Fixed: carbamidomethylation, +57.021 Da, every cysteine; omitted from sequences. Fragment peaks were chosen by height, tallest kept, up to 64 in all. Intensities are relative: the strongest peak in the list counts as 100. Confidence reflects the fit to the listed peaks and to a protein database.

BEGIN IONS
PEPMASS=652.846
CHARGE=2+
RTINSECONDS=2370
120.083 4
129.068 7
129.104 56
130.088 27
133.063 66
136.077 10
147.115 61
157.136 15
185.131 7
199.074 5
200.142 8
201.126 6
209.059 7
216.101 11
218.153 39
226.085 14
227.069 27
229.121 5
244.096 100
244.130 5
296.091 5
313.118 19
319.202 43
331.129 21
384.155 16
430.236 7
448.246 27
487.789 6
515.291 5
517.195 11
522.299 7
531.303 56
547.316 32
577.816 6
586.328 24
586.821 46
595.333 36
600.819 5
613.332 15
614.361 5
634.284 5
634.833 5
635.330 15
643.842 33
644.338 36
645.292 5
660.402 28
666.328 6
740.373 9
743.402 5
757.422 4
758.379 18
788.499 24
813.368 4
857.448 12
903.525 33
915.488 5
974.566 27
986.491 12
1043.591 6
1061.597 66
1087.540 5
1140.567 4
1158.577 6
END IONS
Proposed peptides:
- DQSADKIVETAK	0.99
Formula: C54H93N15O22
Intensity explained: 83%
Measured neutral mass: 1303.677 Da
Specificity: one end was not made by the enzyme
Order not shown by the fragments: none
Assignments:
129.104  y1-H2O
130.088  y1-NH3
147.115  y1
200.142  y2-H2O
201.126  y2-NH3
216.101  a2
218.153  y2
226.085  b2-H2O
227.069  b2-NH3
229.121  VE internal
244.096  b2
244.130  DK internal
313.118  b3-H2O
319.202  y3
331.129  b3
384.155  b4-H2O
430.236  y4-H2O
448.246  y4
487.789  y9^2
517.195  b5
522.299  y10-H2O^2
531.303  y10^2
547.316  y5
586.328  y11-H2O^2
586.821  y11-NH3^2
595.333  y11^2
643.842  parent-H2O^2
644.338  parent-NH3^2
645.292  b6
660.402  y6
740.373  b7-H2O
758.379  b7
788.499  y7
857.448  b8
903.525  y8
974.566  y9
986.491  b9
1043.591  y10-H2O
1061.597  y10
1087.540  b10
1140.567  b11-H2O
1158.577  b11

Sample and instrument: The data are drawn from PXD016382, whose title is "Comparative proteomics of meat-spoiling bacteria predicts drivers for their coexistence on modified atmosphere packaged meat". Enzyme used for proteolysis: trypsin. Data were collected with HCD fragmentation on Q Exactive HF-X.